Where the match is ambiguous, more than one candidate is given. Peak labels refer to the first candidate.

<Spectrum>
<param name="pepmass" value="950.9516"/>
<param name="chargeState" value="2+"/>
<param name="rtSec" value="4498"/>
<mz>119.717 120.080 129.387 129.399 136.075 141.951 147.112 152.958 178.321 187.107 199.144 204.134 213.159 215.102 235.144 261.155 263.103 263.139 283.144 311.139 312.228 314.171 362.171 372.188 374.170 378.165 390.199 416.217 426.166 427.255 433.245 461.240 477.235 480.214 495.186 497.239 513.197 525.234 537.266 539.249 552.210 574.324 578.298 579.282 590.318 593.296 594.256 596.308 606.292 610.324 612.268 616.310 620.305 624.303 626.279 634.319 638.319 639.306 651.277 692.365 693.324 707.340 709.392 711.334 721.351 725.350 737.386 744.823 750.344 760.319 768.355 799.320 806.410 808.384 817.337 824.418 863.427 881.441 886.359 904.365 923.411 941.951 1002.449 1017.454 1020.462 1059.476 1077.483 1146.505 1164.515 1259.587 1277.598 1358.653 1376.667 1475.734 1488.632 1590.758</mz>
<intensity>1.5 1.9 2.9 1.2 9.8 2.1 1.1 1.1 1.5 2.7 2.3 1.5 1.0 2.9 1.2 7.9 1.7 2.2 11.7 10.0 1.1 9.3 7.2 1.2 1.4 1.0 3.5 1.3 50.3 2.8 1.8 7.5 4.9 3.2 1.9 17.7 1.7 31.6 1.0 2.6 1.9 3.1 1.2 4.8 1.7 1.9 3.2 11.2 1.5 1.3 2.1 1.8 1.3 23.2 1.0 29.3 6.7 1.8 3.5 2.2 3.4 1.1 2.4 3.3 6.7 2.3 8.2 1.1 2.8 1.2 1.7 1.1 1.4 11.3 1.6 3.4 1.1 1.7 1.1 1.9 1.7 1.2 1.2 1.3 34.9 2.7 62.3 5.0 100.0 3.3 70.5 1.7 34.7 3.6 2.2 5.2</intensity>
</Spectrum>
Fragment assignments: [(1164.515, "y12"), (1277.598, "y13"), (1077.483, "y11"), (426.166, "b3"), (1020.462, "y10"), (1376.667, "y14"), (525.234, "b4"), (634.319, "y6"), (624.303, "b5"), (497.239, "a4"), (283.144, "a2"), (808.384, "y8"), (596.308, "a5"), (311.139, "b2"), (136.075, "Y immonium"), (314.171, "DVV internal"), (737.386, "b6"), (261.155, "y3"), (461.240, "FDVV internal"), (362.171, "FDV internal"), (721.351, "y7"), (1590.758, "y16"), (1146.505, "y12-H2O"), (1475.734, "y15"), (390.199, "y4"), (824.418, "b7"), (1259.587, "y13-H2O"), (215.102, "DV internal"), (427.255, "DVVI internal"), (187.107, "y2-NH3"), (1059.476, "y11-H2O"), (539.249, "y11^2+"), (709.392, "a6"), (199.144, "VV internal"), (120.080, "F immonium"), (616.310, "y6-H2O"), (639.306, "y13^2+"), (1358.653, "y14-H2O"), (923.411, "y9"), (881.441, "b8"), (263.103, "FD internal"), (606.292, "b5-H2O"), (204.134, "y2"), (374.170, "PFE internal"), (806.410, "b7-H2O"), (1002.449, "y10-H2O"), (941.951, "precursor-H2O^2+"), (372.188, "y4-H2O"), (147.112, "y1"), (312.228, "VVI internal"), (863.427, "b8-H2O"), (537.266, "y5"), (213.159, "VI internal")]
Interpretation: YFDVVISGPDSSPFEGGK, very strong, 99%
Modified residues: none | Molecular formula: C87H125N19O29 | Calculated mass: 1899.8891 Da | Mass error: -0.2 ppm | Matched intensity: 87% | Bonds covered: 16 of 17 | Measured neutral mass: 1899.889 Da | Stretches of unproven order: Y1-F2

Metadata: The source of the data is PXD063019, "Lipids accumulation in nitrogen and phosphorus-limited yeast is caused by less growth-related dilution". Species in the dataset: Yarrowia lipolytica and Rhodotorula toruloides. Conditions of this sample: strain: IFO0880; material: cells; method: label-free data-dependent acquisition, Orbitrap Fusion Lumos. Digestion protease: trypsin. Fragmentation used: HCD.